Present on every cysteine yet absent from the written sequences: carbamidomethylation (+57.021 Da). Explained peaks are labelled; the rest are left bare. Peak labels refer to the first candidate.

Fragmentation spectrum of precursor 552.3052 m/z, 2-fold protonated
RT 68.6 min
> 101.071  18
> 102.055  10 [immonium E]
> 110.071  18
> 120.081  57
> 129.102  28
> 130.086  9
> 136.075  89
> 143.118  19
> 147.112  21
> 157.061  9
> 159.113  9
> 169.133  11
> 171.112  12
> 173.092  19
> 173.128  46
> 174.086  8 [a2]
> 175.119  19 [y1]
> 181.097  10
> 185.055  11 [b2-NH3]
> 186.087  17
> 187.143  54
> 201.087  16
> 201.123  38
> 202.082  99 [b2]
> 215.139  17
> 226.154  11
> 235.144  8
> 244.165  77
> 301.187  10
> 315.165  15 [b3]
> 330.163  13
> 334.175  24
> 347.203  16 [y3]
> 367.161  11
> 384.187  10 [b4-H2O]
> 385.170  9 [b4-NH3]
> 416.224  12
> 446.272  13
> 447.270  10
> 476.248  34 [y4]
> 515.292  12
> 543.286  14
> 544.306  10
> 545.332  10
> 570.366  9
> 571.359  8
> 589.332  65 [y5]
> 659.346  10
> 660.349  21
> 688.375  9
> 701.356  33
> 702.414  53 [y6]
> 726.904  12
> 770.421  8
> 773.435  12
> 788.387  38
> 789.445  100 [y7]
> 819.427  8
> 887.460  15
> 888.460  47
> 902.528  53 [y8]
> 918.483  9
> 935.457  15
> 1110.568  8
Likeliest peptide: SNLSLIETAR
Posterior probability: 0.99
Modified residues: none; Chemical formula: C46H82N14O17; Calculated monoisotopic mass: 1102.5982 Da; Share of listed intensity explained: 33%; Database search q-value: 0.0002
Likely co-fragmented peptide: GLFSGEVGSPR [z=2] - b2 171.112, y4 416.224, y5 515.292, y7 701.356, y8 788.387, y9 935.457

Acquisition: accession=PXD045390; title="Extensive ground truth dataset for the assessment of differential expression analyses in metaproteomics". Proteolytic enzyme: trypsin. Spectra were acquired by HCD fragmentation; the instrument was Orbitrap Exploris 480.